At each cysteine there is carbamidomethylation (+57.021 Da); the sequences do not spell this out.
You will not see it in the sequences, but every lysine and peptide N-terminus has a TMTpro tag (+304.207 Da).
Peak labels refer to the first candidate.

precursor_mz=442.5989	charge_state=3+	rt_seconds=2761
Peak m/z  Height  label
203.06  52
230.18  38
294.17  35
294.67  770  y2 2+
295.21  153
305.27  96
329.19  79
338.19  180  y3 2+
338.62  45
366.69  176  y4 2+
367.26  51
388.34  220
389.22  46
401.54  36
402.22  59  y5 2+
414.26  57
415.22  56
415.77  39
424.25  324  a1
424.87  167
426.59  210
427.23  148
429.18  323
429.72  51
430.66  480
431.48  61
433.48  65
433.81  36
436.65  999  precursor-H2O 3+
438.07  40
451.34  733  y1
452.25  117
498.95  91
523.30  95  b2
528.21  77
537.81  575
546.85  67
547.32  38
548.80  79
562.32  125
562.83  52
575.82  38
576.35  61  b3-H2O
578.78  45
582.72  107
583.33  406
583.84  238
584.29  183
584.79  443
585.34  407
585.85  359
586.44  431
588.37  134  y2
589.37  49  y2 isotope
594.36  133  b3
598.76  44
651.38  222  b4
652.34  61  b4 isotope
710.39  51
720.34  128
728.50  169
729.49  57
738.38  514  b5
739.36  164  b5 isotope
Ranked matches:
1. FAAGSHK (99%)
Mods: only the fixed ones; Molecular formula: C48[13C]14H98N12[15N]4O15; Calculated mass: 1324.7749 Da; Error: +0.0 ppm; Share of listed intensity explained: 40%; Measured neutral mass: 1324.775 Da; Order not fixed by the main ion series: F1-A2

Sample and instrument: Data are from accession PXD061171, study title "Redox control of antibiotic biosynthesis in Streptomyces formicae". The sample was sourced from Streptomyces formicae. Conditions of this sample: material: whole-cell biomass; medium: SFM agar; time: 5 days growth. Peptides were generated by digestion with trypsin. Fragmentation: CID; instrument: Orbitrap Eclipse. The fragment scans are low resolution (about ±0.5 m/z).